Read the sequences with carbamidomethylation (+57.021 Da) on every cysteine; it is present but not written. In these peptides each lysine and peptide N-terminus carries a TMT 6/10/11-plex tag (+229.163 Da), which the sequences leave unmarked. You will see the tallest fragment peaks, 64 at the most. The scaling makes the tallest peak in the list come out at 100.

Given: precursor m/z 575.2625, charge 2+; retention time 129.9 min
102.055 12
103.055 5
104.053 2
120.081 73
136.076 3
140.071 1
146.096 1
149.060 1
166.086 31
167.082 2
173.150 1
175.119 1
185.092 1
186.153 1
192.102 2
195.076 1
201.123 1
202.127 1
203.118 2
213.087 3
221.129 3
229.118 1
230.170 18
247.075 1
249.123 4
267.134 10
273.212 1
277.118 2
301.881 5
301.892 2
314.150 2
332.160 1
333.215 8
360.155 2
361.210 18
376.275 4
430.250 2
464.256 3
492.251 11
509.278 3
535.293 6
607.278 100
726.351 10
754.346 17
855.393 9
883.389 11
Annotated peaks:
ion	m/z
y1+ +F	166.086
y2+ +T	267.134
b1+ +M	361.210
b2+ +M	492.251
b3+ +D	607.278
b4+ +F	754.346
b5+ +E	883.389
y2-H2O+	249.123
a1+	333.215
a2+	464.256
a4+	726.351
a5+	855.393
int(MD)	247.075
int(FE)	277.118
immonium E	102.055
immonium M	104.053
immonium F	120.081
whole tag	230.170
Best match: MMDFETF
Reliability: secure
Mods: only the fixed ones
Backbone bonds with an ion: 6 of 6
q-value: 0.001
Specificity: one end was not made by the enzyme
Order not shown by the fragments: none

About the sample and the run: Organism of origin: Mus musculus. Conditions of this sample: material: heart; mixed conditions: sexes and strains or genotypes in one TMT set; fraction: 3. Cleavage enzyme: trypsin. Spectra from Q Exactive HF, fragmentation method HCD.